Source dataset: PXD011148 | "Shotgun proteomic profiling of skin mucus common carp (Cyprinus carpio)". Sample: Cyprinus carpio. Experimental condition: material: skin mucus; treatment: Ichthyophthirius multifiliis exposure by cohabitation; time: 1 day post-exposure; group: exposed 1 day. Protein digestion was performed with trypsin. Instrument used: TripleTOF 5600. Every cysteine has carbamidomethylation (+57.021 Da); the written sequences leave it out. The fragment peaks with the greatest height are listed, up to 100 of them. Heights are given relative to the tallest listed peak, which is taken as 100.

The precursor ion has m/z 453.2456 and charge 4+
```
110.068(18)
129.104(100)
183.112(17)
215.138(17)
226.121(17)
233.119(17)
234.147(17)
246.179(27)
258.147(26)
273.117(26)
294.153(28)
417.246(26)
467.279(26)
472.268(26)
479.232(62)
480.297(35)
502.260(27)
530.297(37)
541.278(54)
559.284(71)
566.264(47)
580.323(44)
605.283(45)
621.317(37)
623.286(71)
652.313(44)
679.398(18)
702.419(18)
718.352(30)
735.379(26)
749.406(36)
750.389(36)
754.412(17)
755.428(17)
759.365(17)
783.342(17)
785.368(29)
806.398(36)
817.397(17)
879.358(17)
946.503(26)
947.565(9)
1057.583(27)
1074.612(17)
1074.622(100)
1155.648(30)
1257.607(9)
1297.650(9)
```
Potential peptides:
  KNKPHIQLDIGSGQM[Oxidation]K (90%)
Formula: C77H132N24O24S; Explained intensity: 33%; Bonds covered: 6 of 15; Neutral mass: 1808.953 Da; Order not shown by the fragments: K1-L8, G13-Q14, M15-K16
Annotation:
y2 294.15
y4 479.23
y5 566.26
y6 623.29
b8^2+ 480.30
b9 1074.61
y1-H2O 129.10
y6-CH4SO 559.28
b2-NH3 226.12
b9-NH3 1057.58
int. IGS 258.15